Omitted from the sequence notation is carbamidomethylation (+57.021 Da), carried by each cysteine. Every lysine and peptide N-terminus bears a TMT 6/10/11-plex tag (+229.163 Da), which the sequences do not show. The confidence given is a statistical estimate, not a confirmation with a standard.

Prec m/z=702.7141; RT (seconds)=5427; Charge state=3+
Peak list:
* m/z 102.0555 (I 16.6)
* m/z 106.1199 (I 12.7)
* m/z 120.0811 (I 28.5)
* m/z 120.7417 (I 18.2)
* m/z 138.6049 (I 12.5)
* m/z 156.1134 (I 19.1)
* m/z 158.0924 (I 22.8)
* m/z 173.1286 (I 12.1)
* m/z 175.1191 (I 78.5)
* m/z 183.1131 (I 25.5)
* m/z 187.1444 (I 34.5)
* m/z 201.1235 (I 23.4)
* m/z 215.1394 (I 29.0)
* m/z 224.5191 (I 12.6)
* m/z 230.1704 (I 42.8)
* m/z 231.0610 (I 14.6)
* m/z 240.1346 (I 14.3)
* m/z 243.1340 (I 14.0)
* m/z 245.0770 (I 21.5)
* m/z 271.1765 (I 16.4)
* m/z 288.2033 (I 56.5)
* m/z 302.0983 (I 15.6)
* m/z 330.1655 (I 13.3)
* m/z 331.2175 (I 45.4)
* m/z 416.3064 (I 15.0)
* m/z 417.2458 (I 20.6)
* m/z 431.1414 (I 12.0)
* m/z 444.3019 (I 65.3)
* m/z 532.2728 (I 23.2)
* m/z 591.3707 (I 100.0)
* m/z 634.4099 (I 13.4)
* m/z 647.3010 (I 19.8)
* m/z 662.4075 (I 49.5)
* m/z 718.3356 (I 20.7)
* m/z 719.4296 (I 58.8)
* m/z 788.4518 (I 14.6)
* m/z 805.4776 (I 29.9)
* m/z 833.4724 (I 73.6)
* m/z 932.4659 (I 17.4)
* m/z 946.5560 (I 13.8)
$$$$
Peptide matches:
* TLFAGNLEVTIADDELR: confident, 99%
Chemical formula: C90[13C]4H153N22[15N]O31; Monoisotopic mass: 2105.1207 Da; Matched intensity: 91%; Cleavages seen: 14 of 16; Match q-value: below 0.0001; Measured neutral mass: 2105.120 Da; Order taken from the database: E8-V9, T10-I11
Marked peaks: 102.0555 = imm. E, 120.0811 = imm. F, 158.0924 = y1-NH3, 173.1286 = int(VT-CO), 175.1191 = y1, 183.1131 = int(VT-H2O), 187.1444 = int(TI-CO), 201.1235 = int(VT), 215.1394 = int(TI), 230.1704 = intact tag, 231.0610 = int(DD), 243.1340 = int(LE), 245.0770 = int(DE), 271.1765 = y2-NH3, 288.2033 = y2, 302.0983 = int(ADD), 330.1655 = int(EVT), 331.2175 = b1, 416.3064 = a2, 417.2458 = y3, 431.1414 = int(ADDE), 444.3019 = b2, 532.2728 = y4, 591.3707 = b3, 634.4099 = a4, 647.3010 = y5, 662.4075 = b4, 718.3356 = y6, 719.4296 = b5, 805.4776 = a6, 833.4724 = b6, 932.4659 = y8, 946.5560 = b7

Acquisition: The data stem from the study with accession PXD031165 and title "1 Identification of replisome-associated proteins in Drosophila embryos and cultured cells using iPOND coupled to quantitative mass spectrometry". Material from Drosophila melanogaster was analysed. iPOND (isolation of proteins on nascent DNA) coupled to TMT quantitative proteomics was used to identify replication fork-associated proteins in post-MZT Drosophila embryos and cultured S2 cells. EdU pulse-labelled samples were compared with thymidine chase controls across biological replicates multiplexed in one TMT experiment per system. Sample details: material: whole embryos; time: 3-5 h after egg laying (post-MZT); extract: iPOND streptavidin pull-down of EdU-labelled nascent chromatin; multiplexed conditions: EdU pulse and thymidine chase replicates. The proteins had been digested by trypsin. Fragmentation type: HCD.